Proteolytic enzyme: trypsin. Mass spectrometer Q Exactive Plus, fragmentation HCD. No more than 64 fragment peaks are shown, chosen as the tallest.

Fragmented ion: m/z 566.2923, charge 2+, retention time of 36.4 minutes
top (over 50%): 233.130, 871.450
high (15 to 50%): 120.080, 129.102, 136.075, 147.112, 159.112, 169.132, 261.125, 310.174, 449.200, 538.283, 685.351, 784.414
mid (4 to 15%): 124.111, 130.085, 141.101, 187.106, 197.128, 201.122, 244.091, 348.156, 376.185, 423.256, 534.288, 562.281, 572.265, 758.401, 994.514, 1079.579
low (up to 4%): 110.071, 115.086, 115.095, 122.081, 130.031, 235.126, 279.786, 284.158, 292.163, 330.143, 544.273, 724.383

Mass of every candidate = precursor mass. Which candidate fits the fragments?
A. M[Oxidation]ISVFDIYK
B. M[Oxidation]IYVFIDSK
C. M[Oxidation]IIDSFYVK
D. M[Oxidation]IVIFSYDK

A.

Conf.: very strong
Interpreted peaks: {"a2+": 233.130, "y7+": 871.450, "y2+": 310.174, "internal-SV-CO": 159.112, "y5+": 685.351, "imm F": 120.080, "y1-H2O+": 129.102, "y1+": 147.112, "imm Y": 136.075, "internal-SVFD": 449.200, "b2+": 261.125, "y6+": 784.414, "y4+": 538.283, "internal-SV": 187.106, "y3+": 423.256, "y1-NH3+": 130.085, "b2-CH4SO+": 197.128, "prec-CH4SO++": 534.288, "internal-IS": 201.122, "b7-CH4SO+": 758.401, "internal-FDI": 376.185, "b3+": 348.156, "b3-H2O+": 330.143, "y2-H2O+": 292.163, "b3-CH4SO+": 284.158}